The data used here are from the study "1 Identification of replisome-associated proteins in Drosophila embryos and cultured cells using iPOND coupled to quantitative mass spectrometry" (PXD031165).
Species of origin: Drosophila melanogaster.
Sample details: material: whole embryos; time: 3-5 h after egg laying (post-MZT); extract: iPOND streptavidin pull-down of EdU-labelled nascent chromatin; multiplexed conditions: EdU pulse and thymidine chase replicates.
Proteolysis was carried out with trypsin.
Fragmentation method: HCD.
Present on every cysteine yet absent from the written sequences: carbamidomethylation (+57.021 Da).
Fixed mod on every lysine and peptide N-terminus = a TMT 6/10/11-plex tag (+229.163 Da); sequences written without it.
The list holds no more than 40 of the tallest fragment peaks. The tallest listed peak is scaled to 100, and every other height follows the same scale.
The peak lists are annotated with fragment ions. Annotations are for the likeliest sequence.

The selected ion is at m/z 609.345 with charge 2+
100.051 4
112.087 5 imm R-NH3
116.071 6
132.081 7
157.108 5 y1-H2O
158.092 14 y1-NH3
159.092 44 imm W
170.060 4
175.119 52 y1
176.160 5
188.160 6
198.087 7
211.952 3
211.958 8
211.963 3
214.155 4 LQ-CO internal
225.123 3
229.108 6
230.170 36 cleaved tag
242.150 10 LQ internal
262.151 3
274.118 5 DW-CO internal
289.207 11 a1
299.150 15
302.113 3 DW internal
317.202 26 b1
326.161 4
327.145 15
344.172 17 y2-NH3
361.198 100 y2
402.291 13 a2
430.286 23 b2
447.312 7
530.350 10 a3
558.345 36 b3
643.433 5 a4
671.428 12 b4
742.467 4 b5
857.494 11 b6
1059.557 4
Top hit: SLQLADWR
ID confidence: 99%
Mods: only the fixed ones
Backbone bonds with an ion: 7 of 7
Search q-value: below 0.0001
Taxon: Drosophila melanogaster
Neutral mass: 1216.675 Da
Residues the ladder does not order: none